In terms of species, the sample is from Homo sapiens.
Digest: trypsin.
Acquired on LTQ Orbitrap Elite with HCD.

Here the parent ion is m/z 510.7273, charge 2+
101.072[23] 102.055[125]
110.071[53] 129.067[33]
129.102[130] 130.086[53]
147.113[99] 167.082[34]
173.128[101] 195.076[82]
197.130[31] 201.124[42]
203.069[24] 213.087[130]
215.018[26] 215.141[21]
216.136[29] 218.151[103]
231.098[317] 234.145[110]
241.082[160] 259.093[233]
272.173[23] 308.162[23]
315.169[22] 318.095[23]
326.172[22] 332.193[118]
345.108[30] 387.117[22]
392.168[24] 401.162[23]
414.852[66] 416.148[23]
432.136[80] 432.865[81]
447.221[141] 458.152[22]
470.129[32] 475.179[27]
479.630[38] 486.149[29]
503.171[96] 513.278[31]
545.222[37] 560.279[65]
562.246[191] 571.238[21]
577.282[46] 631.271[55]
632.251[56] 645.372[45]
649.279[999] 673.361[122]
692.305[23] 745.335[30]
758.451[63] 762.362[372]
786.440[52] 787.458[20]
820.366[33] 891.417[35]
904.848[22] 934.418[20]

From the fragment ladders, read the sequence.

Converting the precursor at m/z 510.7273 (2+) to neutral mass gives 1019.440 Da.

The y ladder begins at 19.018 (water plus a proton) and is read from the C-terminus:
y1 147.113: +128.095 = K
y2 218.151: +71.038 = A
y3 332.193: +114.042 = N
y4 447.221: +115.028 = D
y5 562.246: +115.025 = D
y6 649.279: +87.033 = S
y7 762.362: +113.083 = L/I
Delta mass, final y ion to intact peptide (MH+): 258.09 = maybe E + E

The steps fix {258.09}LSDDNAK, where a mass stands for residues that they leave open. Mass does not tell L from I, so L stands for either.

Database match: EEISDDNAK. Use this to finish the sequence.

EE weighs 258.085, for the gap of 258.09.
Its calculated mass is 1019.441 Da, and the precursor gives 1019.440.

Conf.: 99%
Assigned peaks:
649.279: y6
762.362: y7
231.098: a2
259.093: b2
562.246: y5
241.082: b2-18
447.221: y4
129.102: y1-18
102.055: a1
332.193: y3
218.151: y2
147.113: y1
432.136: int(SDDN)
632.251: y6-17
631.271: y6-18
130.086: y1-17
201.124: y2-17
545.222: y5-17
745.335: y7-17
203.069: int(SD)
318.095: int(SDD)
315.169: y3-17